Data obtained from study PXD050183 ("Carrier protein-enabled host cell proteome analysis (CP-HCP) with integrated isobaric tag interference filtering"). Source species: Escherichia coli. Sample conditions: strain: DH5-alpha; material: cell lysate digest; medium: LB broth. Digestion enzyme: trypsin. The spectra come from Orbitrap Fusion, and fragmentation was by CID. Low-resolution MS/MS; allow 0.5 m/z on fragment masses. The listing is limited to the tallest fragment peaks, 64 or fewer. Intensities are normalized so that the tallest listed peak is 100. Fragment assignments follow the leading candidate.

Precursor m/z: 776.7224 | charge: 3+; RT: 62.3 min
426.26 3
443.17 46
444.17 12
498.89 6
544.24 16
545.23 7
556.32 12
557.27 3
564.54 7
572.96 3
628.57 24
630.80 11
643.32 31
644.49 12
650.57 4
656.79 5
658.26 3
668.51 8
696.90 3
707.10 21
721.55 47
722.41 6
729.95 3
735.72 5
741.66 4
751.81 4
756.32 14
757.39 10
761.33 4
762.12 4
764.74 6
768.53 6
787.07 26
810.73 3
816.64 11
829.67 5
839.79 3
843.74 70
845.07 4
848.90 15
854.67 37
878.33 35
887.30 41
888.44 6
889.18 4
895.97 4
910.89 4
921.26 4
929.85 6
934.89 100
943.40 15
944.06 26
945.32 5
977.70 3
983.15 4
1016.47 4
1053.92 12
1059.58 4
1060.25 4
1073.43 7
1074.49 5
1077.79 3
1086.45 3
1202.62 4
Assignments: y4 (443.17); y5 (556.32); y6 (643.32); y7 (756.32); y8 (887.30); y9 (1016.47); y10 (1073.43); y15^2 (839.79); b9^2 (628.57); b12^2 (787.07); b13^2 (843.74); b15^2 (943.40); b11^2 or b5 (721.55); b14-H2O^2 or b14-NH3^2 (878.33); b15-H2O^2 or b15-NH3^2 (934.89); y4 M+1 (444.17); y5 M+1 (557.27); y6 M+1 (644.49); y8 M+1 (888.44); y10 M+1 (1074.49)
Putative IDs:
- (+229.16)-IHGLADC(+57.02)MQGEMISLPGNR (99%)
Formula: C94[13C]4H163N28[15N]O30S3; Precursor error: +2.8 ppm; Backbone bonds with an ion: 8 of 18; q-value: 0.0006; Measured neutral mass: 2327.145 Da; Residues the ladder does not order: I1-L4, A5-Q9, P16-R19